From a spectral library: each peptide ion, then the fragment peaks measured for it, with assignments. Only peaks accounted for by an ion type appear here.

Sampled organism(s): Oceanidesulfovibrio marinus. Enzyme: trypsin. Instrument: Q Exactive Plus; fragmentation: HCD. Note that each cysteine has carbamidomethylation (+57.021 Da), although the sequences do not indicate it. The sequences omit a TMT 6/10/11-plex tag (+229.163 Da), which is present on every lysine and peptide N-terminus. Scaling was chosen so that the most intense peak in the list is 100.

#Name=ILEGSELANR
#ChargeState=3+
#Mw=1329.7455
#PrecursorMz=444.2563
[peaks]
1) 102.055|61 imm. E
2) 158.092|11 y1-NH3
3) 175.119|84 y1
4) 230.170|32 tag ion
5) 272.135|14 y2-NH3
6) 289.161|27 y2
7) 315.259|14 a1
8) 343.173|10 y3-NH3
9) 343.254|52 b1
10) 360.198|100 y3
11) 456.338|59 b2
12) 473.283|79 y4
13) 584.315|12 y5-H2O
14) 585.380|32 b3
15) 602.325|22 y5
16) 642.402|34 b4
17) 711.423|19 b5-H2O
18) 729.434|18 b5
19) 746.378|8 y7
20) 830.481|7 a6
21) 840.467|8 b6-H2O
22) 858.477|18 b6
Certainty: firm, 99%

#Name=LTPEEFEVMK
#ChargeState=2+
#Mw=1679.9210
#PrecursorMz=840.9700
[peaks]
1) 120.081|5 imm. F
2) 230.170|94 tag ion
3) 315.259|27 a1
4) 343.253|82 b1
5) 356.144|4 internal-PEE
6) 376.275|43 y1
7) 416.306|11 a2
8) 426.291|5 b2-H2O
9) 444.301|100 b2
10) 507.316|28 y2
11) 606.385|22 y3
12) 670.394|9 b4
13) 735.427|11 y4
14) 799.440|13 b5
15) 831.962|20 prec-H2O++
16) 882.495|16 y5
17) 946.509|6 b6
18) 1011.534|12 y6
19) 1075.550|18 b7
20) 1140.570|10 y7
21) 1174.620|11 b8
22) 1237.632|59 y8
23) 1305.653|9 b9
24) 1338.681|24 y9
Certainty: firm, 99%

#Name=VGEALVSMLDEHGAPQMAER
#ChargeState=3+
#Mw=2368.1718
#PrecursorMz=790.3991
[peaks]
1) 104.053|26 imm. M
2) 110.071|84 imm. H
3) 169.097|7 internal-AP
4) 175.119|40 y1
5) 195.087|10 internal-HG
6) 219.080|7 internal-SM
7) 226.118|13 internal-PQ
8) 229.118|6 internal-LD
9) 230.170|51 tag ion
10) 249.097|6 internal-EH-H2O
11) 266.124|7 internal-HGA
12) 267.108|13 internal-EH
13) 301.242|8 a1
14) 329.238|14 b1
15) 375.197|7 y3
16) 447.189|6 internal-SMLD
17) 498.736|46 y9++
18) 515.301|11 b3
19) 554.252|10 y10-H2O++
20) 563.257|11 y10++
21) 586.339|24 b4
22) 620.771|8 y11++
23) 699.423|47 b5
24) 731.349|82 y6
25) 755.892|27 b12++
26) 784.400|54 b13++
27) 798.490|38 b6
28) 802.385|21 y7
29) 819.921|24 b14++
30) 859.408|100 y8
31) 867.517|16 b7-H2O
32) 885.523|23 b7
33) 996.466|27 y9
34) 1016.563|11 b8
35) 1125.510|10 y10
36) 1129.649|8 b9
37) 1240.535|19 y11
38) 1244.675|25 b10
39) 1353.619|8 y12
40) 1373.715|22 b11
Certainty: firm, 99%

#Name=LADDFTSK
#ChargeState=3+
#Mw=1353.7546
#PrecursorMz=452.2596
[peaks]
1) 120.081|100 imm. F
2) 161.092|4 internal-TS-CO
3) 171.076|3 internal-TS-H2O
4) 189.087|2 internal-TS
5) 230.170|19 tag ion
6) 232.157|3 y2++
7) 273.675|1 y3-H2O++
8) 282.681|2 y3++
9) 315.259|3 a1
10) 343.254|8 b1
11) 376.275|37 y1
12) 414.291|8 b2
13) 445.296|3 y2-H2O
14) 446.255|5 prec-H2O+++
15) 463.307|62 y2
16) 529.316|16 b3
17) 546.342|2 y3-H2O
18) 564.355|23 y3
19) 644.345|75 b4
20) 763.417|4 a5
21) 791.413|12 b5
Certainty: firm, 99%

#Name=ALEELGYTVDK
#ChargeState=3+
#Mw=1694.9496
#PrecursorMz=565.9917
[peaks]
1) 102.055|4 imm. E
2) 136.076|100 imm. Y
3) 173.128|20 internal-TV-CO
4) 183.113|2 internal-TV-H2O
5) 193.097|9 internal-GY-CO
6) 201.123|6 internal-TV
7) 221.092|3 internal-GY
8) 230.170|15 tag ion
9) 237.123|5 internal-YT-CO
10) 247.107|5 internal-YT-H2O
11) 265.118|6 internal-YT
12) 295.689|3 y3++
13) 301.207|5 b1
14) 304.129|11 internal-GYT-H2O
15) 322.139|6 internal-GYT
16) 376.275|50 y1
17) 414.291|8 b2
18) 418.740|2 y5-H2O++
19) 473.293|2 y2-H2O
20) 491.302|90 y2
21) 543.334|14 b3
22) 560.320|3 prec-NH3+++
23) 590.371|40 y3
24) 644.382|5 a4
25) 654.365|3 b4-H2O
26) 672.377|53 b4
27) 691.419|25 y4
28) 757.465|3 a5
29) 785.461|22 b5
30) 824.466|3 b6-H2O
31) 836.475|2 y5-H2O
32) 842.482|56 b6
33) 854.483|2 y5
34) 893.491|3 y6-H2O
35) 911.503|3 y6
36) 977.554|5 a7
37) 1005.545|6 b7
38) 1088.582|7 b8-H2O
39) 1106.590|2 b8
Certainty: firm, 99%

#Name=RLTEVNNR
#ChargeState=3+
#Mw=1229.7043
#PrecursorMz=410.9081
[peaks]
1) 102.055|13 imm. E
2) 112.087|24 imm. R-NH3
3) 158.092|26 y1-NH3
4) 175.119|100 y1
5) 193.639|12 b1++
6) 230.170|54 tag ion
7) 365.226|17 b4++
8) 386.177|7 y3-NH3
9) 403.204|29 y3
10) 404.904|9 prec-H2O+++
11) 405.235|16 prec-NH3+++
12) 471.782|20 b6++
13) 502.272|21 y4
14) 528.803|8 b7++
15) 631.316|9 y5
16) 712.419|14 b4-NH3
Certainty: firm, 99%